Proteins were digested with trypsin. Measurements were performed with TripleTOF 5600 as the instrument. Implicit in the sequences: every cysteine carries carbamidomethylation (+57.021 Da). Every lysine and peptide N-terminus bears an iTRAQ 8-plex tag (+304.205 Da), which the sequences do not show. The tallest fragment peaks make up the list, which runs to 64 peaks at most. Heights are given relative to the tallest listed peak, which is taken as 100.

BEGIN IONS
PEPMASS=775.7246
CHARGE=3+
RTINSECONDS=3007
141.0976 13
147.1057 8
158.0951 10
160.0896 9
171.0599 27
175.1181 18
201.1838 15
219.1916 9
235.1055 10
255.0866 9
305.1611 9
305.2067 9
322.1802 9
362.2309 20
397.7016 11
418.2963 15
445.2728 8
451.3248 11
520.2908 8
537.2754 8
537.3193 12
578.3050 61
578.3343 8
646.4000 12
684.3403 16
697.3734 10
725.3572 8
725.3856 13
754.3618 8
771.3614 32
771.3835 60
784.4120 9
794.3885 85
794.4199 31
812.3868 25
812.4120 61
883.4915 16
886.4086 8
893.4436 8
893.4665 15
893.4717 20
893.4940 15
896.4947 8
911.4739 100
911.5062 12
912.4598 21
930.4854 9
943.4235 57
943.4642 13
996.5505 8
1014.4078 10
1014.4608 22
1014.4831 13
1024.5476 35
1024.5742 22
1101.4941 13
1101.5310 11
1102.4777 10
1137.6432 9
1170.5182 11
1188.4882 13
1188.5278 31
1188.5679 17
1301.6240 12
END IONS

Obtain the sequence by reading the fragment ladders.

The neutral mass calculated from the precursor m/z 775.7246 and charge 3+ is 2324.152 Da.

y series, reading in from the C-terminus, initial value water plus a proton (19.018):
y1 175.1181: +156.1003 = R
y? 537.2754: +362.1573 = residues left unassigned
y? 684.3403: +147.0649 = F
y? 771.3835: +87.0432 = S
y? 886.4086: +115.0251 = D
y? 943.4235: +57.0149 = G
y? 1014.4608: +71.0373 = A
y? 1101.4941: +87.0333 = S
y? 1188.5278: +87.0337 = S
y? 1301.6240: +113.0962 = L/I
Interval from the last y ion to the full peptide (MH+): 1023.54 = residues left unassigned

Here is the b series, read from the N-terminus and starting from a proton (1.007):
b1 362.2309: +361.2236 = G with the terminal +304.21
b3 578.3050: +216.0741 = a gap that could be D + T, or E + S
b4 725.3856: +147.0806 = F
b5 812.4120: +87.0264 = S
b6 911.4739: +99.0619 = V
b7 1024.5742: +113.1003 = L/I
b8 1137.6432: +113.0690 = L/I

Result: G{216.0741}FSVLLSSAGDSF{362.1573}R, incomplete where a mass is shown. Mass does not tell L from I, so L stands for either.

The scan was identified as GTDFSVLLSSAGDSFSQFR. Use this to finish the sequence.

TD weighs 216.075, for the gap of 216.0741.
SQF weighs 362.159, for the gap of 362.1573.
Peptide mass: 2324.159 Da (calculated).

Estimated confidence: confident, 99%
Labelled peaks:
mz,ion
911.4739,b6
794.3885,b5-18
578.3050,b3
812.4120,b5
771.3835,y6
943.4235,y8
1188.5278,y11
1024.5742,b7
1014.4608,y9
362.2309,b1
175.1181,y1
684.3403,y5
893.4665,b6-18
1101.4941,y10
725.3856,b4
1301.6240,y12
1170.5182,y11-18
158.0951,y1-17
235.1055,internal-FS
305.1611,y2-17
1137.6432,b8
784.4120,a5
445.2728,b2-18
537.2754,y4
754.3618,y6-17
886.4086,y7